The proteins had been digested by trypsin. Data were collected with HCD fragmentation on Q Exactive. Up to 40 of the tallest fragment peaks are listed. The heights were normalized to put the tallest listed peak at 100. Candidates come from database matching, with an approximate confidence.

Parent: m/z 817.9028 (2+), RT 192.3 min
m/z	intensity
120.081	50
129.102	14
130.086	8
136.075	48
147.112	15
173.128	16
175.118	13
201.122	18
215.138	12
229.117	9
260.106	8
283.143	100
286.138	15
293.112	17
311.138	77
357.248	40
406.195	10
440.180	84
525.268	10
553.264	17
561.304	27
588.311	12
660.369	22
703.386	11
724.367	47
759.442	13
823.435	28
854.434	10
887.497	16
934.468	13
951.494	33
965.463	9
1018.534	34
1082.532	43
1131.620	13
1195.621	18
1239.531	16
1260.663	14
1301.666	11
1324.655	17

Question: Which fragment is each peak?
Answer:
  147.112 y(1)
  357.248 y(3)
  561.304 y(5)
  724.367 y(6)
  823.435 y(7)
  951.494 y(8)
  1082.532 y(9)
  1195.621 y(10)
  1324.655 y(11)
  311.138 b(2)
  440.180 b(3)
  553.264 b(4)
  129.102 y(1)-H2O
  130.086 y(1)-NH3
  660.369 y(6)-CH4SO
  759.442 y(7)-CH4SO
  887.497 y(8)-CH4SO
  934.468 y(8)-NH3
  1018.534 y(9)-CH4SO
  1131.620 y(10)-CH4SO
  1260.663 y(11)-CH4SO
  283.143 a(2)
  525.268 a(4)
  260.106 MQ internal
  293.112 YE internal
  406.195 YEI internal
  120.081 immonium F
  136.075 immonium Y

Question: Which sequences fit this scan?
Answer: FYEIMQVYGM(ox)PLK
Confidence in the match: 99%

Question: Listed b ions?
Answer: b2, b3 and b4.

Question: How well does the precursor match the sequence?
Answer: By calculation the m/z is 817.9015, which means an error of +1.6 ppm.

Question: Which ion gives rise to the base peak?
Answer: Peak at m/z 283.143, assigned a(2): the first 2 residues (FY), charge 1+, minus CO.

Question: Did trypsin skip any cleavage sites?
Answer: Count: 0.